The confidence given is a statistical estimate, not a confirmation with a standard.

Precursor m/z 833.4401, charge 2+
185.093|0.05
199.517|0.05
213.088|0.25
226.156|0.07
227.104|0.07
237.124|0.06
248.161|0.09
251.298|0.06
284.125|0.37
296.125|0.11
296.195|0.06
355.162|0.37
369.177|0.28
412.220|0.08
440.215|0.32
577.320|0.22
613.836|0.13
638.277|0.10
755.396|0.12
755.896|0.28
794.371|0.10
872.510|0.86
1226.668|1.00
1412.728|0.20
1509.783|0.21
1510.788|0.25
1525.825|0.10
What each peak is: y2 +TK 248.161, y5 +TEV 577.320, y8 +PVV 872.510, y11 +PEQ 1226.668, y11²⁺ 613.836, y13 +DA 1412.728, y14 +P 1509.783, y14²⁺ 755.396, b3 +[+57.0215]-VPD 369.177, b4 +A 440.215, b7 +PEQ 794.371, a2 226.156, a4 412.220, int. PD-CO 185.093, int. PD 213.088, int. PE 227.104, int. PDA 284.125, int. PVV 296.195, int. PEQ 355.162, int. PDAPEQ 638.277, y14 13C 1510.788
First choice: [+57.0215]-VPDAPEQPVVTEVTK, probability 85%
Mass error: +2.1 ppm | Intensity explained: 89% | Bonds covered: 7 of 14 | From protein: Titin (Ttn, A2ASS6) | Protein's organism: Mus musculus | Residues whose order the peaks leave open: P5-Q7, P8-V10, T11-V13, T14-K15

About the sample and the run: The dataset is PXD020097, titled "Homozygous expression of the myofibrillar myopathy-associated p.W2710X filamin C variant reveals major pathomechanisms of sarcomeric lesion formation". Taxon: Mus musculus. The peptides result from digestion with trypsin. MS instrument: Q Exactive.